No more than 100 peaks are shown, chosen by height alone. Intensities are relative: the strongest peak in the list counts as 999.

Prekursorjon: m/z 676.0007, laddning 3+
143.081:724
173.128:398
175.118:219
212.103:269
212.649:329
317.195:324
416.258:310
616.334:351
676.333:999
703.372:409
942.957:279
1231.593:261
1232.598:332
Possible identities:
* AASLTVDHGLQDDSAEVAAR, probability 0.90
Modifications: none
Explained intensity: 61%
Cleavages seen: 7 of 19
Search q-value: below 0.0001
Precursor neutral mass: 2024.980 Da
Order not fixed by the main ion series: S3-H8, G9-D13, A15-E16
Annotation:
* 143.081 = b2+
* 175.118 = y1+
* 212.103 = b3-H2O+
* 317.195 = y3+
* 416.258 = y4+
* 616.334 = y6+
* 703.372 = y7+
* 1231.593 = y12+
* 1232.598 = y12+ isotope

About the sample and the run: Taxonomy: Microbacterium sp. Proteins were subjected to digestion with trypsin. The experiment used Q Exactive HF as its mass spectrometer.